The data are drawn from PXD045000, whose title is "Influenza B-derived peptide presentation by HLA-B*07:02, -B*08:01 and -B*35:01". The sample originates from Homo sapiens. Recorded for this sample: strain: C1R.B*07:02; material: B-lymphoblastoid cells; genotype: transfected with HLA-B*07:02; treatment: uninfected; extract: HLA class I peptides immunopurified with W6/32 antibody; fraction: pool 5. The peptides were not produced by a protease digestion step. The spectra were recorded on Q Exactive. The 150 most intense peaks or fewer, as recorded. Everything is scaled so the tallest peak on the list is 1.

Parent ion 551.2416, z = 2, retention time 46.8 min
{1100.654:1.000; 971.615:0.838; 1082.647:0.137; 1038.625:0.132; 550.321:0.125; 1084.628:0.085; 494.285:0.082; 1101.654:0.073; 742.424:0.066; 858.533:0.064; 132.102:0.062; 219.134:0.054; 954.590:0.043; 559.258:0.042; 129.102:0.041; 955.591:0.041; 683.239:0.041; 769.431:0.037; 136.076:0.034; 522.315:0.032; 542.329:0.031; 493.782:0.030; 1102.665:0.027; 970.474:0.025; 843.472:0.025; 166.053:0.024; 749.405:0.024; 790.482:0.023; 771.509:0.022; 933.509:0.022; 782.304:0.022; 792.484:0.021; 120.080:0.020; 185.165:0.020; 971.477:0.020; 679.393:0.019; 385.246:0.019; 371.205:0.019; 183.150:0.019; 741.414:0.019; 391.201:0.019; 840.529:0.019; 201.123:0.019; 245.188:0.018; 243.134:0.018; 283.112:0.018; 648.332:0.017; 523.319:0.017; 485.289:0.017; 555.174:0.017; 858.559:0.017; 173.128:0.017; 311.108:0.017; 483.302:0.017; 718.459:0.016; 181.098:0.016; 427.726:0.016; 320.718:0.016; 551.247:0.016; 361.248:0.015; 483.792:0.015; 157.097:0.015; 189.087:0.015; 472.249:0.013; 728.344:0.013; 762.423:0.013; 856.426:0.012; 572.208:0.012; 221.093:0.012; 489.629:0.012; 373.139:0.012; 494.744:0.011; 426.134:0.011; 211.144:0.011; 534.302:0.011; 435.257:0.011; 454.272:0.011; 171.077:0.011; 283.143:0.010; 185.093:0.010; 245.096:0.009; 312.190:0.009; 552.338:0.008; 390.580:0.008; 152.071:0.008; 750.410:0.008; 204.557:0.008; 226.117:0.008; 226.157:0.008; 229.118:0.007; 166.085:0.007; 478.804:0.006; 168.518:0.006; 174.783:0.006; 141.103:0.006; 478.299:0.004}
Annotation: 132.102 [y(1)], 219.134 [y(2)], 683.239 [b(5)], 136.076 [imm Y], 782.304 [b(6)], 201.123 [y(2)-H2O], 283.112 [a(2)], 555.174 [b(4)], 311.108 [b(2)], 551.247 [precursor²⁺], 426.134 [b(3)]
Putative IDs:
#1 M[Oxidation]YDEQVTSL | high, 90%
PTMs: oxidation on M1
Calculated monoisotopic mass: 1100.4696 Da
Precursor error: -0.9 ppm
Share of listed intensity explained: 7%
Bonds covered: 7 of 8
Species: Homo sapiens
Precursor neutral mass: 1100.469 Da